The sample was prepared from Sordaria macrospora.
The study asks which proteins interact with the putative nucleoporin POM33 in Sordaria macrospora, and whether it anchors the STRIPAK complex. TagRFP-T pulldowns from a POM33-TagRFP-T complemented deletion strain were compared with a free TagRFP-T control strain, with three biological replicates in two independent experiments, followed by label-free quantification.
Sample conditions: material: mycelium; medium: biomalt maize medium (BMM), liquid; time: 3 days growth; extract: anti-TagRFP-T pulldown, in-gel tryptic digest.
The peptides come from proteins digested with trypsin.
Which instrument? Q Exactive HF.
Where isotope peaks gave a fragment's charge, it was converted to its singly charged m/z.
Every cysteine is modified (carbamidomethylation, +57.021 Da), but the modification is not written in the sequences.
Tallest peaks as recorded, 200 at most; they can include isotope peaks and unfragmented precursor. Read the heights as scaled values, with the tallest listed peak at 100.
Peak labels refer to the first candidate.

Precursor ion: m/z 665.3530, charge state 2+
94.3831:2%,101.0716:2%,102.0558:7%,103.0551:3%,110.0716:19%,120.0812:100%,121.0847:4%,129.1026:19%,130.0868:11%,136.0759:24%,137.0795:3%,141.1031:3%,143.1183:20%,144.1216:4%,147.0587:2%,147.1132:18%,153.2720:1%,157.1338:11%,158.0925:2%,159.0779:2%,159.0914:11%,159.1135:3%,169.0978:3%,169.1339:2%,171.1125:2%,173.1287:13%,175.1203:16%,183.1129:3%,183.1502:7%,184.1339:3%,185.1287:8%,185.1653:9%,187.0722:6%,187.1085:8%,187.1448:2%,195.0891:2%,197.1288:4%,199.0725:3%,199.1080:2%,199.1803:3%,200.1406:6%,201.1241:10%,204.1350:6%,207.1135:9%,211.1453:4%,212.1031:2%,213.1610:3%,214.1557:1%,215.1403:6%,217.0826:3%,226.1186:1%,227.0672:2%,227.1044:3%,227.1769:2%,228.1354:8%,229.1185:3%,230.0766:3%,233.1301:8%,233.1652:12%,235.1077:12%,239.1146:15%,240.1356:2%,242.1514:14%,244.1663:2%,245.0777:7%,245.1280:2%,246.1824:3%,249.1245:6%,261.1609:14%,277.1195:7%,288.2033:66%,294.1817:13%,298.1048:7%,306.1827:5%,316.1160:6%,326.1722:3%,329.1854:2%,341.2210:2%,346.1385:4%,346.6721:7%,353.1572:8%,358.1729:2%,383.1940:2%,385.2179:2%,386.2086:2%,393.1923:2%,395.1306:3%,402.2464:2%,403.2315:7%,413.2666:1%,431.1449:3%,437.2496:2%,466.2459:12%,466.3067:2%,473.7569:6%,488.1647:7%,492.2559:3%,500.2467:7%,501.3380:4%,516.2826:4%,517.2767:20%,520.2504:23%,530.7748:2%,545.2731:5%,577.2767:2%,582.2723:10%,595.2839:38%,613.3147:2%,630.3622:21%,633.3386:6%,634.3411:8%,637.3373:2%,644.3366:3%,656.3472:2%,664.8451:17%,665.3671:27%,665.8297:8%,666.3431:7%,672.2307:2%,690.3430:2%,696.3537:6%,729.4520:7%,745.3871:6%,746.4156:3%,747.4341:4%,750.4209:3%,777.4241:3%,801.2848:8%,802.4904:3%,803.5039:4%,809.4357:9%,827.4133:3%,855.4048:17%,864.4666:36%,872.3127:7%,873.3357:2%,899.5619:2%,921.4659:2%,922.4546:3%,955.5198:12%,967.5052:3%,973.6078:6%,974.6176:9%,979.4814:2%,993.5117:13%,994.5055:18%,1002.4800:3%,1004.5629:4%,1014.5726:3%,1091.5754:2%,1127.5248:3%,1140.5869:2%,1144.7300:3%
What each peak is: 147.11 y1+ +K | 501.34 y4+ +IQI | 729.45 y6+ +VE | 899.56 y8+ +GL | 1014.57 y9+ +D | 245.08 b2+ +[Formyl]-DT | 316.12 b3+ +A | 431.14 b4+ +D | 488.16 b5+ +G | 129.10 y1-H2O+ | 130.09 y1-NH3+ | 227.07 b2-H2O+ | 298.10 b3-H2O+ | 217.08 a2+ | 656.35 parent-H2O++ | 101.07 Q immonium | 102.06 E immonium
Matches:
1. [Formyl]-DTADGLVEIQIK [long shot]
2. DT[Formyl]ADGLVEIQIK [long shot]
Same sequence; the site is what is uncertain.
Precursor neutral mass: 1328.691 Da